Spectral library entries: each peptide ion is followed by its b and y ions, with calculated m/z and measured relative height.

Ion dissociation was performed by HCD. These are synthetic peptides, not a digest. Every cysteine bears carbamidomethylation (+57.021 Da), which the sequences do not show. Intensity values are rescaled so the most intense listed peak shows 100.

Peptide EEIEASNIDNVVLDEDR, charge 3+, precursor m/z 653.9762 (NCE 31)
175.119 / 31 y1
259.092 / 27 b2
290.146 / 15 y2
324.153 / 13 y5++
372.177 / 9 b3
373.688 / 2 y6++
419.188 / 51 y3
501.219 / 20 b4
534.215 / 48 y4
572.256 / 17 b5
647.299 / 89 y5
651.320 / 2 y11++
659.288 / 5 b6
730.355 / 1 y13++
746.368 / 100 y6
773.331 / 8 b7
845.436 / 11 y7
851.418 / 3 y15++
886.415 / 9 b8
959.479 / 14 y8
1001.442 / 1 b9
1074.506 / 16 y9
1115.485 / 6 b10
1214.554 / 3 b11
1459.702 / 1 y13

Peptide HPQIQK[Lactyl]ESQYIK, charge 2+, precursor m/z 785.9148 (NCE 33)
147.113 / 94 y1
235.119 / 100 b2
260.197 / 35 y2
638.351 / 19 y5
717.385 / 22 y11++
933.479 / 17 b7
967.509 / 29 y7
1148.569 / 24 b9
1208.652 / 61 y9
1311.633 / 28 b10
1336.711 / 20 y10
1433.763 / 24 y11

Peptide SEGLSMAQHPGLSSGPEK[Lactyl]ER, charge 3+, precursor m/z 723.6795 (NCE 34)
175.119 / 40 y1
217.082 / 28 b2
274.103 / 41 b3
387.187 / 6 b4
504.278 / 6 y3
614.812 / 10 y11++
683.341 / 16 y12++
730.373 / 6 y5
782.889 / 10 y14++
787.394 / 7 y6
848.410 / 9 y15++
874.427 / 9 y7
891.926 / 31 y16++
961.458 / 18 y8
976.978 / 14 y18++
1131.564 / 14 y10
1228.617 / 100 y11
1365.676 / 7 y12

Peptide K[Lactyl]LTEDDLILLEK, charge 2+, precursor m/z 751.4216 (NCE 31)
147.113 / 54 y1
276.155 / 30 y2
314.207 / 81 b2
389.239 / 44 y3
415.255 / 43 b3
502.324 / 43 y4
544.298 / 6 b4
615.408 / 7 y5
659.325 / 19 b5
678.369 / 1 b11++
728.492 / 11 y6
774.352 / 7 b6
843.519 / 13 y7
887.436 / 7 b7
958.546 / 12 y8
1000.520 / 10 b8
1087.588 / 24 y9
1113.604 / 2 b9
1188.636 / 100 y10
1301.720 / 8 y11
1355.730 / 3 b11

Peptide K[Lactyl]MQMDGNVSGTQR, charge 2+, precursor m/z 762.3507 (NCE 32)
175.119 / 100 y1
303.178 / 10 y2
332.164 / 31 b2
404.225 / 14 y3
460.222 / 54 b3
461.247 / 5 y4
467.223 / 1 y9++
532.743 / 4 y10++
548.279 / 36 y5
647.347 / 19 y6
818.411 / 51 y8
933.438 / 33 y9
976.423 / 6 b8
1064.479 / 76 y10
1192.537 / 32 y11
1323.578 / 11 y12

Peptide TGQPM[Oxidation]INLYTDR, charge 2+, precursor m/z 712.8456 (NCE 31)
159.076 / 50 b2
175.119 / 64 y1
287.135 / 33 b3
290.146 / 9 y2
384.188 / 2 b4
391.194 / 30 y3
391.196 / 30 y6++
447.738 / 1 y7++
521.255 / 4 y8++
531.223 / 7 b5
554.257 / 40 y4
569.782 / 100 y9++
633.811 / 2 y10++
662.322 / 1 y11++
667.341 / 33 y5
781.384 / 52 y6
894.468 / 54 y7
1041.503 / 13 y8
1138.556 / 90 y9
1323.636 / 2 y11

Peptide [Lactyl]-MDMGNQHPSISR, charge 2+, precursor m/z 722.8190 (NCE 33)
175.119 / 25 y1
262.151 / 12 y2
348.693 / 1 y6++
375.235 / 3 y3
462.267 / 8 y4
498.254 / 4 y9++
559.320 / 100 y5
696.379 / 28 y6
824.437 / 8 y7
886.318 / 11 b7
938.480 / 4 y8
995.502 / 15 y9

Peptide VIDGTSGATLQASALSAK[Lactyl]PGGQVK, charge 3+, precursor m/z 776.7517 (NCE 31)
147.113 / 25 y1
213.160 / 8 b2
216.134 / 2 y4++
293.171 / 3 y6++
328.187 / 3 b3
374.240 / 1 y3
385.208 / 9 b4
431.261 / 1 y4
488.283 / 6 y5
528.806 / 7 y10++
573.288 / 4 b6
585.336 / 100 y6
701.346 / 21 b8
785.452 / 16 y7
802.394 / 11 b9
814.454 / 1 y16++
856.489 / 16 y8
915.478 / 5 b10
943.521 / 36 y9
1043.537 / 6 b11
1056.605 / 6 y10
1058.548 / 10 y22++
1127.642 / 6 y11
1214.674 / 2 y12
1285.711 / 6 y13
1413.770 / 1 y14